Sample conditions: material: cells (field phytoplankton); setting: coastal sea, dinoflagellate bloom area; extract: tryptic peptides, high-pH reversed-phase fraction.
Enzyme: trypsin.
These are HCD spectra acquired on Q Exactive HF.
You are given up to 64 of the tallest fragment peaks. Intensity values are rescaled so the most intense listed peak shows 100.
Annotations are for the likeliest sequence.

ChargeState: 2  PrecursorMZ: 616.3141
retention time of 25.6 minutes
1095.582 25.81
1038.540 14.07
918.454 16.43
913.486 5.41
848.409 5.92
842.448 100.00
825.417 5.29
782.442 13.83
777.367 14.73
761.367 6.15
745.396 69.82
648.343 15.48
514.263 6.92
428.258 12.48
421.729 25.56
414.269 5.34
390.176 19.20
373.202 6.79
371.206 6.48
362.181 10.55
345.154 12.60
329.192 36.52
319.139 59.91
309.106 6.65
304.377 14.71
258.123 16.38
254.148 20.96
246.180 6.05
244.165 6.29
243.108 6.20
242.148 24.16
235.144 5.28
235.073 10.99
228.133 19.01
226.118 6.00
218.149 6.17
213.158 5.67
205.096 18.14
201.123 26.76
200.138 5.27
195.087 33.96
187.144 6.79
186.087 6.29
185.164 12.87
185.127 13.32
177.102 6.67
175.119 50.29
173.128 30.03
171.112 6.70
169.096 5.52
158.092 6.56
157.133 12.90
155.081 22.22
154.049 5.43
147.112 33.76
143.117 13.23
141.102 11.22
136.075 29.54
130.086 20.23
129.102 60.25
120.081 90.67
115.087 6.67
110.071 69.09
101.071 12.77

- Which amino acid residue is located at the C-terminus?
  Arginine (R)

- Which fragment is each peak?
  120.081 -> immonium F | 136.075 -> immonium Y | 141.102 -> AP-CO internal | 155.081 -> PG internal | 158.092 -> y1-NH3 | 169.096 -> AP internal | 175.119 -> y1 | 177.102 -> a2 | 186.087 -> NA internal | 205.096 -> b2 | 243.108 -> GNA internal | 254.148 -> VPG internal | 319.139 -> b3 | 329.192 -> y3 | 362.181 -> a4 | 373.202 -> y7++ | 390.176 -> b4 | 421.729 -> y8++ | 428.258 -> y4 | 514.263 -> y10++ | 648.343 -> y6 | 745.396 -> y7 | 825.417 -> y8-NH3 | 842.448 -> y8 | 913.486 -> y9

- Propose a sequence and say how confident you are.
  FGNAPPGYVPGR (99%)

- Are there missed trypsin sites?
  None were missed.

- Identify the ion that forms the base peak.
  The ion at m/z 842.448 is y8, corresponding to the last 8 residues (PPGYVPGR), charge 1+.

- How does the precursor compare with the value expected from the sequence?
  With a calculated m/z of 616.3146, the error comes to -0.7 ppm.

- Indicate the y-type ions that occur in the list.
  y1, y3, y4, y6, y7, y8, y9 and y10.